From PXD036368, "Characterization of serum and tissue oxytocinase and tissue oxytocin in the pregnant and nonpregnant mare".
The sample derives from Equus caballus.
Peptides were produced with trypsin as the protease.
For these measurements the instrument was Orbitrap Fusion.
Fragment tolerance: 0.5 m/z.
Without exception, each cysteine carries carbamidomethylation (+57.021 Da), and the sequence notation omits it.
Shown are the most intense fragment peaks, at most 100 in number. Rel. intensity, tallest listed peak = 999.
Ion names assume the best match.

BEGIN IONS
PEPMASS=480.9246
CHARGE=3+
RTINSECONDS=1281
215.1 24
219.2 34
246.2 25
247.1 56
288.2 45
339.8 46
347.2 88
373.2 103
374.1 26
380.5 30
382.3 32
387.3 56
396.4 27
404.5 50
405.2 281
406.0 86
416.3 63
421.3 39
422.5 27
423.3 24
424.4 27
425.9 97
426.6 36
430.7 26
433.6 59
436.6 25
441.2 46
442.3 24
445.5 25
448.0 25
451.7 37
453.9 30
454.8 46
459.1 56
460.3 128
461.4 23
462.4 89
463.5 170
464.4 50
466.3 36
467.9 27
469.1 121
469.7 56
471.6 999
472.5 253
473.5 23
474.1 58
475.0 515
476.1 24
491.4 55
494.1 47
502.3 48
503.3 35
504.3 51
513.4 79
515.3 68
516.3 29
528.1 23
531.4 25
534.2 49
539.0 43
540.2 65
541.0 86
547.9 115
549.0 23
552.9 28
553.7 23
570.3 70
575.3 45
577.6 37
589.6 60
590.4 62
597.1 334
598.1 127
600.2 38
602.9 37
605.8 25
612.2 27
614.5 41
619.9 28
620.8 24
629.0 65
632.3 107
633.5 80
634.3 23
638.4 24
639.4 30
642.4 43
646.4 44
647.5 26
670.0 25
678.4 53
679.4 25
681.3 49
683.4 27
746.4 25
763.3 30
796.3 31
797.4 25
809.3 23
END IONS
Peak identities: 288.2 -> y2 +LR, 416.3 -> y3 +Q, 515.3 -> y4 +V, 678.4 -> y5 +Y, 471.6 -> y7^2 +TY, 763.3 -> b7, 541.0 -> y9-H2O^2, 373.2 -> b7-H2O^2, 475.0 -> p-H2O^3, 516.3 -> y4 M+1, 679.4 -> y5 M+1
Suggested sequence: RGEVGTYYVQLR, 99%
Formula: C64H101N19O19; Theoretical neutral mass: 1439.7521 Da; Mass error: -0.1 ppm; Bond coverage: 5 of 11; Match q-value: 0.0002; Species: Equus caballus; Order taken from the database: R1-G5, T6-Y7, L11-R12